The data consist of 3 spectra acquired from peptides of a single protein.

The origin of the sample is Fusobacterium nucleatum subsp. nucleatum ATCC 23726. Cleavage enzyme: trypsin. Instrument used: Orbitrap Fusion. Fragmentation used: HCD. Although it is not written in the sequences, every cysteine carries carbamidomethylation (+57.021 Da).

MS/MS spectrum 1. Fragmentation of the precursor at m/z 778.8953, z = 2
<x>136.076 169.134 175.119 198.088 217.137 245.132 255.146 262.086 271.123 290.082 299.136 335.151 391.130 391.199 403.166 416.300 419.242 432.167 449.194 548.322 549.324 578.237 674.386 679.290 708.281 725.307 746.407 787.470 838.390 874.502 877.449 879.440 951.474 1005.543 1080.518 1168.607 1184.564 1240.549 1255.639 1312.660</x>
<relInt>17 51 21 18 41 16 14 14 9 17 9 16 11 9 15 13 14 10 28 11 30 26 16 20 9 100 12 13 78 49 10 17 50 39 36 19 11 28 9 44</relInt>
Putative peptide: LMGSYMSIEEIRK
ID confidence: 95%
Competing matches: nothing close
Annotated peaks:
Y immonium 136.076
a(2) 217.137
b(2) 245.132
y(3) 416.300
y(5) 674.386
y(6) 787.470
y(7) 874.502
y(8) 1005.543
y(9) 1168.607
y(10) 1255.639
y(11) 1312.660

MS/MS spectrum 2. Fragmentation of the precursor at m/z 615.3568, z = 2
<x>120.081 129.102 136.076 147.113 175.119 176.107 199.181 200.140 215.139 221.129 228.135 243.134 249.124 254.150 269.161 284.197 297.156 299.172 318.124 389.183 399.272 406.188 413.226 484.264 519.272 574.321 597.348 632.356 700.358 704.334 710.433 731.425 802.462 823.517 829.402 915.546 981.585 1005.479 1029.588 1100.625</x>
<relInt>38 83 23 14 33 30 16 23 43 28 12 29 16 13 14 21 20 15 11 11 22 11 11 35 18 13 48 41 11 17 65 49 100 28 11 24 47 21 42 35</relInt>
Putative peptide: FTGTILIAHTR
ID confidence: 99%
Competing matches: nothing close
Annotated peaks:
F immonium 120.081
y(1) 175.119
a(2) 221.129
b(2) 249.124
b(4)-18 389.183
y(3) 413.226
y(4) 484.264
y(5) 597.348
y(6) 710.433
y(7) 823.517
y(9) 981.585
Apparently also in the isolation window: KANIAVIIACR [z=2] - b(2) 200.140, y(3) 406.188, y(4) 519.272, y(5) 632.356, y(6) 731.425, y(7) 802.462, y(8) 915.546, y(9) 1029.588, y(10) 1100.625

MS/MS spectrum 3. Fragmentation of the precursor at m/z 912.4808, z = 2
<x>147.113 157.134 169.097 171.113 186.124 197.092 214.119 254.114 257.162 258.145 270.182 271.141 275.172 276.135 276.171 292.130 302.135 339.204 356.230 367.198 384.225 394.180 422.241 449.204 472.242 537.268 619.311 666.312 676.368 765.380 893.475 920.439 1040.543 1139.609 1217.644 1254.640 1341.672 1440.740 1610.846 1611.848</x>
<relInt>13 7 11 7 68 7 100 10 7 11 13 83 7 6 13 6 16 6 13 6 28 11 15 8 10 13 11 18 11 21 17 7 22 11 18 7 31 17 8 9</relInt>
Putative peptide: NVGLVSDVFKVEDFQK
ID confidence: 99%
Competing matches: nothing close
Annotated peaks:
y(1) 147.113
int(GL) 171.113
a(2) 186.124
b(2)-17 197.092
b(2) 214.119
b(3)-17 254.114
y(2)-18 257.162
y(2)-17 258.145
int(VGL) 270.182
b(3) 271.141
y(2) 275.172
int(FQ) 276.135
int(FK) 276.171
int(VSD) 302.135
a(4) 356.230
b(4)-17 367.198
b(4) 384.225
y(3) 422.241
int(SDVF) 449.204
int(KVED) 472.242
y(4) 537.268
y(10)-17^2+ 619.311
y(5) 666.312
y(6) 765.380
y(7) 893.475
y(8) 1040.543
y(9) 1139.609
y(10) 1254.640
y(11) 1341.672
y(12) 1440.740
y(14) 1610.846
y(14) 13C 1611.848

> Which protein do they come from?
Amidophosphoribosyltransferase (purF, D5RA29).

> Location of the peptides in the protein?
NVGLVSDVFKVEDFQK (54-69), FTGTILIAHTR (70-80), LMGSYMSIEEIRK (402-414).

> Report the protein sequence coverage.
40/448 residues (9%).